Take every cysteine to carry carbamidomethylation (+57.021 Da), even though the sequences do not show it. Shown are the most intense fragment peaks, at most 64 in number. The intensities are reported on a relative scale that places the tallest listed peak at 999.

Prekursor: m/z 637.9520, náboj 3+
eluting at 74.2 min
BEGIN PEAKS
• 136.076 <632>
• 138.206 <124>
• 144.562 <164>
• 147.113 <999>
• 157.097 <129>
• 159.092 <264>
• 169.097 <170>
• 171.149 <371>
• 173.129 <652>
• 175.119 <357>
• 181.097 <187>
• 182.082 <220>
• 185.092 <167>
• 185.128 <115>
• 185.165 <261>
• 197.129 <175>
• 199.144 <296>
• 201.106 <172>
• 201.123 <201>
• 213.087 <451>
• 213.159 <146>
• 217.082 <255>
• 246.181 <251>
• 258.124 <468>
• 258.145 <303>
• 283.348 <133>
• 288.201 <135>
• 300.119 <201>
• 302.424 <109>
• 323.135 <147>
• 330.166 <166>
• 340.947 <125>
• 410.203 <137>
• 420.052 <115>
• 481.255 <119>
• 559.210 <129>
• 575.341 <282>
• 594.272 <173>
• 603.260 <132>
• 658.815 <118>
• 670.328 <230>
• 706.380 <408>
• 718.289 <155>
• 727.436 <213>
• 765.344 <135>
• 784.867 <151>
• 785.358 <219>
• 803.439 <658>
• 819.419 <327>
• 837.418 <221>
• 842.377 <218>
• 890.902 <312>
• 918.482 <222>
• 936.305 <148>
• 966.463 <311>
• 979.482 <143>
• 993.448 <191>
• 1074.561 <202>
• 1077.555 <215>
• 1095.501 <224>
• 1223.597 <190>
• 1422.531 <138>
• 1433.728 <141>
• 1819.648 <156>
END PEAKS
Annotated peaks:
147.113  y1
246.181  y2
575.341  y5
706.380  y6
837.418  y7
966.463  y8
1095.501  y9
1223.597  y10
784.867  y13^2
842.377  y14^2
890.902  y15^2
594.272  y15^3
201.106  a2
300.119  internal PDS
330.166  internal SEL
Match: MPDSEEKEEMMSELVK
Est. probability: 99%
Elemental formula: C78H130N18O31S3; Theoretical neutral mass: 1910.8312 Da; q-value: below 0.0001; Residues whose order the peaks leave open: S4-E6, S12-L14

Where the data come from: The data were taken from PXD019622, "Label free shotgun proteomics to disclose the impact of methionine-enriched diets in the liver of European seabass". In terms of species, the sample is from Dicentrarchus labrax. Conditions of this sample: material: liver; time: 85 days of feeding. Enzyme used for proteolysis: trypsin. What were the spectra measured on? Q Exactive.